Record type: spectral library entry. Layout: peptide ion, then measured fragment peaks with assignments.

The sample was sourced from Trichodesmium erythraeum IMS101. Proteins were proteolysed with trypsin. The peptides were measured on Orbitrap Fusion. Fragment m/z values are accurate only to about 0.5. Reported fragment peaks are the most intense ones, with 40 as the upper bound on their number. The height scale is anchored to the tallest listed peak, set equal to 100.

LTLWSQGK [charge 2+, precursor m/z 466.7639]
129.13 39 y1-18
130.13 41
136.04 53
147.11 36 y1
157.11 37
159.06 54 imm. W
175.13 52
187.15 79 a2
197.16 31 b2-18
201.09 24 y4-18^2
204.21 36 y2
215.22 43 b2
244.11 43
258.13 24
272.14 23
311.68 24
315.11 62
332.20 38 y3
359.19 27
376.25 39
389.18 34
400.17 23
407.25 28
419.20 93 y4
420.15 30 y4+i
426.13 26
428.17 40
489.21 35
561.30 26
575.25 32
589.32 24
599.30 27
605.30 100 y5
606.31 53 y5+i
718.38 76 y6
719.44 49
774.35 27
819.42 37 y7
820.40 24 y7+i
834.43 98
Assignment confidence: confident

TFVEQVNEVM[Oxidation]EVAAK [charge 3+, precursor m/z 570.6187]
129.10 17 y1-18
130.22 18
136.06 47
159.10 100
160.12 20
175.08 19
221.15 66 a2
229.15 25
249.12 35 b2
258.15 16
277.11 16
289.15 22 y3
345.16 16
357.17 27
376.18 17
388.18 16 y4
417.21 43
418.18 21
488.23 100
489.22 50
490.23 18
517.25 21 y5
591.33 16
600.36 36
601.30 18
605.29 21 b5
664.30 48 y6
665.31 26 y6+i
674.35 88
675.31 61
676.35 25
699.40 20
763.42 20 y7
789.42 23
790.41 27
860.39 25
861.38 33
862.32 18
900.50 16
976.36 19
Assignment confidence: confident

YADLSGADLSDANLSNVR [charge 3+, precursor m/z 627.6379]
136.08 74 imm. Y
175.12 59 y1
201.12 38
229.10 38
230.16 35
283.17 80
284.12 40
299.13 34
311.13 38
350.15 39 b3
388.23 41 y3
423.17 38
441.18 43
475.24 92 y4
523.22 39
536.27 61
537.24 50
588.26 59 y5
602.22 65 y11^2
649.35 45
666.26 43 y13^2
702.41 40 y6
720.40 46
735.46 34
736.32 38
793.32 50 b8
796.38 36
797.28 41
800.38 38
812.45 39
815.38 41
836.34 37
863.40 39
880.45 52
941.39 35
945.39 37
1038.45 100
1039.52 67
1040.47 37
1071.51 38
Assignment confidence: confident

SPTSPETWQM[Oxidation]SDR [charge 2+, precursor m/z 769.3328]
157.11 24 a2 or y1-18
175.17 19 y1
185.10 25 b2
199.20 13
227.14 8
250.13 10
268.11 24 b3-18
286.10 13 b3
322.22 11
328.15 10
337.18 28
355.15 19 b4-18
373.22 9 b4
524.28 9 y4
551.21 14
571.28 11 a6
583.34 21 y9^2
583.79 15
588.31 19
658.32 9
726.36 9
774.37 27
791.46 13
792.36 10
875.44 29
908.99 10
939.40 25 y7
949.51 10
1004.50 10
1068.51 16 y8
1101.54 100
1102.55 37
1165.52 55 y9
1166.53 28 y9+i
1188.49 24
1189.60 17
1252.58 21 y10
1289.59 13
1290.65 9
1354.58 10
Assignment confidence: confident

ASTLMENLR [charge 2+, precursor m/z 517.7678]
129.12 7
131.08 6 a2
136.10 11
159.15 6 b2
169.11 10
175.15 19 y1
187.14 21
197.13 10
215.11 7
224.11 12
235.11 7
242.13 17 b3-18
284.14 7
385.22 9 y3-17
402.20 18 y3
460.27 8
461.18 9
513.29 8 y4-18
514.27 8
531.26 49 y4
532.31 18 y4+i
533.27 6
573.30 8
575.27 6
644.36 11 y5-18
645.36 10
646.27 7
662.28 100 y5
663.29 33 y5+i
664.34 6
679.32 7
686.37 10
739.45 9
775.41 57 y6
776.39 21 y6+i
794.34 12
816.40 7
873.42 8
876.44 22 y7
877.44 12 y7+i
Assignment confidence: confident

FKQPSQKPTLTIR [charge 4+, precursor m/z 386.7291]
129.14 51
136.07 34
175.12 100 y1
187.09 24
190.22 19
216.09 38
222.20 24
239.99 47
251.23 20 b4^2
278.32 19
288.27 40 y2
294.08 21
297.18 22
316.14 23
330.98 22
342.20 30
343.20 46
348.90 21
353.18 22
353.66 21
364.06 29
366.25 26
369.15 46
389.26 66 y3
390.32 25 y3+i
400.48 32
404.32 20 b3
406.19 29
422.14 25
456.29 30
501.74 33
511.27 25
525.17 23
554.27 20
568.20 22
603.43 23 y5
682.40 21
700.47 74 y6
701.42 41 y6+i
786.50 24
Assignment confidence: confident